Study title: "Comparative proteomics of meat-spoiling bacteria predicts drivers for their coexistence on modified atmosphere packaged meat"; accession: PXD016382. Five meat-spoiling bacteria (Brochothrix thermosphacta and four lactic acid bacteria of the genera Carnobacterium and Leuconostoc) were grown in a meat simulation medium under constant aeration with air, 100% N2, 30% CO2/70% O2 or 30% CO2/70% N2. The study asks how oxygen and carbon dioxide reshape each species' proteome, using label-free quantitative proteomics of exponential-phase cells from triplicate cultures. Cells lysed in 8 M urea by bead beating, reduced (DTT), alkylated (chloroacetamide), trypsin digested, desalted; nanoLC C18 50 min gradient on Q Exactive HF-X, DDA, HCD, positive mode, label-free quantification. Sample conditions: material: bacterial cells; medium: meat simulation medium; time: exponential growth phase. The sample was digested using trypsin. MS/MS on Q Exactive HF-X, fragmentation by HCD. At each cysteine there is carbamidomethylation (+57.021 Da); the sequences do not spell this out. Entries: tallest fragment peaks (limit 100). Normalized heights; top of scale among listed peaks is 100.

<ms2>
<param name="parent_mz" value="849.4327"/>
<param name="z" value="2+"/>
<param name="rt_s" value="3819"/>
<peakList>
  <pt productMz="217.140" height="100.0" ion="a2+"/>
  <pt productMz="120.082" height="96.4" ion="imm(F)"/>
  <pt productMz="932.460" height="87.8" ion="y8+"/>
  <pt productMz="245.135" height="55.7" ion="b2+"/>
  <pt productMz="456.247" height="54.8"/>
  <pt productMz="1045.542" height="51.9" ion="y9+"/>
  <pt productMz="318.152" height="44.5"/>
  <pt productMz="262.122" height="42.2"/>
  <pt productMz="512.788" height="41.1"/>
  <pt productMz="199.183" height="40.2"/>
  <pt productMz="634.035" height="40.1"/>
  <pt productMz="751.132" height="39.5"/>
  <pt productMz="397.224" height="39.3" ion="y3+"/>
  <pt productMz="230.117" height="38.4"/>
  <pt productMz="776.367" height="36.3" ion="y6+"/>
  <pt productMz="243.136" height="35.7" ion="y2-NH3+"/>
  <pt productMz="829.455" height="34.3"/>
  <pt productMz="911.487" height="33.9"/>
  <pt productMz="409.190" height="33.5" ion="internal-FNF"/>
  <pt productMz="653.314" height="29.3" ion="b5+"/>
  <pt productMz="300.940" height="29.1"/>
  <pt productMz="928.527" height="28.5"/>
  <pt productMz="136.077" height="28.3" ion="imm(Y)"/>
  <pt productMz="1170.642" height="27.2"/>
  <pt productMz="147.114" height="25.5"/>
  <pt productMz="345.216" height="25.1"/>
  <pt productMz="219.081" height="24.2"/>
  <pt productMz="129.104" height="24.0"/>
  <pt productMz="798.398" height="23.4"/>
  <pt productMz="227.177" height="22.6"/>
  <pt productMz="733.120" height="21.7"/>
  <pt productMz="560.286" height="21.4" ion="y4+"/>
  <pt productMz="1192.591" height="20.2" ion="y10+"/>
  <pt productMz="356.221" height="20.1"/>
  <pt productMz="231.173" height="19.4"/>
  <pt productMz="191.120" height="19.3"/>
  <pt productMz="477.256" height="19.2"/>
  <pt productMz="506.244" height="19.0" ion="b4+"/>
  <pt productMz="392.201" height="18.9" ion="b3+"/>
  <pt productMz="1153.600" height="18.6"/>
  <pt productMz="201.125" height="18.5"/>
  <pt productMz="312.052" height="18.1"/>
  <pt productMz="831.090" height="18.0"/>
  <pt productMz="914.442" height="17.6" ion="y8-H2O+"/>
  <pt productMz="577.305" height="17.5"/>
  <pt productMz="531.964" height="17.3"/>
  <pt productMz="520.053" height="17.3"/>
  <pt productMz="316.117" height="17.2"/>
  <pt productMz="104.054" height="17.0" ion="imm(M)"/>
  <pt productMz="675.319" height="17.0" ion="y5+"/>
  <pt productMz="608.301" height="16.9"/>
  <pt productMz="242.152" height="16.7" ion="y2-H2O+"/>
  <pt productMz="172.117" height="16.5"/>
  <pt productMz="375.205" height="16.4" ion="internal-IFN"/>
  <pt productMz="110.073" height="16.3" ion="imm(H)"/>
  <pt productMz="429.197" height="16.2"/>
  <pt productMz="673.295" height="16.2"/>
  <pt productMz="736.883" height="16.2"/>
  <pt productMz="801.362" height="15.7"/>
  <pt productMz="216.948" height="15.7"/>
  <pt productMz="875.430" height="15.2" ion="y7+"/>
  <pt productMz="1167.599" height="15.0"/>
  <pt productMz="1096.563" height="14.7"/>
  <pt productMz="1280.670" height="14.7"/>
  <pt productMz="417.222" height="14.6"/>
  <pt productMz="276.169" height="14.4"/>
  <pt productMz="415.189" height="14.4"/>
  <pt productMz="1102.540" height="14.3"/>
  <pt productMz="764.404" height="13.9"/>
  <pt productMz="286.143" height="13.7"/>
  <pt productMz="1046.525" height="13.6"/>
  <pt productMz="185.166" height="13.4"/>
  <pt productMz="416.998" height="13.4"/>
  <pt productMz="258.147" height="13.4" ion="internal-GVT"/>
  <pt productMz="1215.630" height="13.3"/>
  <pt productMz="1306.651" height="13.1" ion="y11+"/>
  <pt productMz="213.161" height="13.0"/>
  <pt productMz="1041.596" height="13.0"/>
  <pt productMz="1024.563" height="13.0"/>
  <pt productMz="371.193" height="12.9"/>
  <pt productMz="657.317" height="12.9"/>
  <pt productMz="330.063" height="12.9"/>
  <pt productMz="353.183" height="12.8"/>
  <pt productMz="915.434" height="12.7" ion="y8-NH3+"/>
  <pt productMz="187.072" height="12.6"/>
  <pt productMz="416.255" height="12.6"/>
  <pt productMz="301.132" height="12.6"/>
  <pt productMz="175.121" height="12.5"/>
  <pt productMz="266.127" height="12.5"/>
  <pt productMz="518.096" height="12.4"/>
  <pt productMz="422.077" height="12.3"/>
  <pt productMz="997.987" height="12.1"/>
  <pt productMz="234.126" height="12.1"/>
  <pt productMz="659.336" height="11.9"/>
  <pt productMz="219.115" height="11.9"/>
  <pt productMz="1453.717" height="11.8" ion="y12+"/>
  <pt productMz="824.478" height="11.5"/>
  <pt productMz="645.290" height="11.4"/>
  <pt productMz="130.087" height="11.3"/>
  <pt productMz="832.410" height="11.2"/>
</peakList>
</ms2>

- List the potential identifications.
  MIFNFIGVTDYHQL
Certainty: fairly high, 85%
Competing matches: MIFNFIGVTDYHQI (very low, 15%)

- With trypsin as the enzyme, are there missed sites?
  None were missed.

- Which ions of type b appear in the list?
  b2, b3, b4 and b5.

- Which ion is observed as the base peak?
  m/z 217.140 corresponds to a2+, i.e. the first 2 residues (MI), charge 1+, minus CO.

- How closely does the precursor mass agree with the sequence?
  m/z (calc) = 849.4214; error = +13.3 ppm.